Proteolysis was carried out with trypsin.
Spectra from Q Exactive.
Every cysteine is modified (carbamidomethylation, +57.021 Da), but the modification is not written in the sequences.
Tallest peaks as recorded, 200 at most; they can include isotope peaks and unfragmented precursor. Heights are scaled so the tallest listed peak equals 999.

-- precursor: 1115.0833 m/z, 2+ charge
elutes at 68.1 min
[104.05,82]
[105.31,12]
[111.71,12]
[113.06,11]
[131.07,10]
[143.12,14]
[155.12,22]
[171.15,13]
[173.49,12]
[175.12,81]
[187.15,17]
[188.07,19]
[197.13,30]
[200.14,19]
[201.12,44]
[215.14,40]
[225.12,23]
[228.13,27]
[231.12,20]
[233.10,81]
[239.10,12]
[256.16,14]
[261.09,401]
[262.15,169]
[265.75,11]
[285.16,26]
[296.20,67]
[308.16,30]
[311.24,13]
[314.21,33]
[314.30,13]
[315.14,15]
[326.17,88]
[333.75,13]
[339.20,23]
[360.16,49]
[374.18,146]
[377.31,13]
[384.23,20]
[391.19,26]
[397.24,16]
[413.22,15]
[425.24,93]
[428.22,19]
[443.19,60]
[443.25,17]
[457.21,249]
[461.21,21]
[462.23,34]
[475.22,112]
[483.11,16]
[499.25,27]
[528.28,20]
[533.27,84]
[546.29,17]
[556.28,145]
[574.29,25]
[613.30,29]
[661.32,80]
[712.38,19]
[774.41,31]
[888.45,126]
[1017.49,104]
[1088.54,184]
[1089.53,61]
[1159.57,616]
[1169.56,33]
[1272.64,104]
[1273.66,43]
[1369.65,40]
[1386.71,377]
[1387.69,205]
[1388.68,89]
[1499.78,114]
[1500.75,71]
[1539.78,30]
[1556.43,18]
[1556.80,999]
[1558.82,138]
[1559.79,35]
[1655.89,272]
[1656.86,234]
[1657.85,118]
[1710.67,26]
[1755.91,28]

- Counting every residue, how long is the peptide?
  Peptide length = 21 residues.

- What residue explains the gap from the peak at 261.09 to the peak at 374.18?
  They sit 113.09 apart, and that matches leucine or isoleucine (L/I) (residue mass 113.08).

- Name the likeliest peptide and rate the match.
  MELTVVGINIAAENLQAAESR
Probability correct: 99%
Close rivals: n/a

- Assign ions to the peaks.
  104.05 (imm(M)), 175.12 (y1), 187.15 (int(LT-CO)), 197.13 (int(LT-H2O)), 200.14 (int(IN-CO)), 201.12 (int(TV)), 215.14 (int(LT)), 228.13 (int(IN)), 233.10 (a2), 256.16 (int(VVG)), 261.09 (b2), 262.15 (y2), 285.16 (int(GIN)), 296.20 (int(LTV-H2O)), 314.21 (int(LTV)), 374.18 (b3), 384.23 (int(VGIN)), 391.19 (y3), 443.25 (int(ELTV)), 457.21 (b4-H2O), 462.23 (y4), 475.22 (b4), 533.27 (y5), 546.29 (a5), 556.28 (b5-H2O), 574.29 (b5), 661.32 (y6), 712.38 (b7-H2O), 774.41 (y7), 888.45 (y8), 1017.49 (y9), 1088.54 (y10), 1159.57 (y11), 1272.64 (y12), 1386.71 (y13), 1499.78 (y14), 1539.78 (y15-NH3), 1556.80 (y15), 1655.89 (y16)

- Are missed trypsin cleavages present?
  No.